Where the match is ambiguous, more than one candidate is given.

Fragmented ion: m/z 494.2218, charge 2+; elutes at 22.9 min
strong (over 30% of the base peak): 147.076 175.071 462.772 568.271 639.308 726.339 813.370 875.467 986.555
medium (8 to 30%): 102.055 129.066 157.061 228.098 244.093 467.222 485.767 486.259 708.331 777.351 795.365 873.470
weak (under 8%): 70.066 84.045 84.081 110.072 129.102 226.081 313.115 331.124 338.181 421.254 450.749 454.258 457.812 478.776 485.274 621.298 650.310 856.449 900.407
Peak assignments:
y2 +RY: 338.181
y3 +E: 467.222
y4 +T: 568.271
y5 +A: 639.308
y6 +S: 726.339
y7 +S: 813.370
y8 +S: 900.407
b2 +SS: 175.071
y5-H2O: 621.298
y6-H2O: 708.331
y7-H2O: 795.365
b2-H2O: 157.061
b3-H2O: 244.093
b4-H2O: 331.124
a2: 147.076
imm(E-H2O): 84.045
imm(E): 102.055
Candidate sequences:
1. SSSSATERY: firm
Modified residues: none; Calculated mass: 986.4305 Da; Matched intensity: 50%; Bonds covered: 7 of 8; Source protein: Cysteine protease ATG4D (ATG4D, Q86TL0); Observed mass: 986.429 Da; Order not fixed by the main ion series: R8-Y9

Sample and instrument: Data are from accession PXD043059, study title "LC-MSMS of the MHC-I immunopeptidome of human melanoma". In terms of species, the sample is from Homo sapiens. Sample details: extract: MHC class I immunoprecipitated peptides. No digest: the peptides were measured without adding a protease. The peptides were measured on orbitrap.